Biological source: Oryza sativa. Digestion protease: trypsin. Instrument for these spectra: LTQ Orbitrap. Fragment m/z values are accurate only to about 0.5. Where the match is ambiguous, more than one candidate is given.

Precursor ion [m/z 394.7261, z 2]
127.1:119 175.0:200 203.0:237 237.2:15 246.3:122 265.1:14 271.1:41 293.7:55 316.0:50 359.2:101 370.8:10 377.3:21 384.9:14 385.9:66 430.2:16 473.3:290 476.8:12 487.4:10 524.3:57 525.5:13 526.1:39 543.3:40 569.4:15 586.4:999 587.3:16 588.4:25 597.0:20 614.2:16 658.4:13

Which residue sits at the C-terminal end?
Arginine (R)

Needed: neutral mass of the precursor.
First m/z − 1.00728, then × 2: 787.438 Da.

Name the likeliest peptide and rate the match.
1. AMLNLAR | 99%

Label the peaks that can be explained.
586.4 [y5]; 473.3 [y4]; 203.0 [b2]; 175.0 [y1 or a2]; 246.3 [y2]; 359.2 [y3]; 385.9 [precursor-H2O++]; 293.7 [y5++]; 316.0 [b3]; 543.3 [b5]; 526.1 [b5-NH3]; 587.3 [y5 iso1]

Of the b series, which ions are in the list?
b2, b3 and b5.

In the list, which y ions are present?
y2, y3, y4 and y5.

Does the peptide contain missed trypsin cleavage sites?
There are none.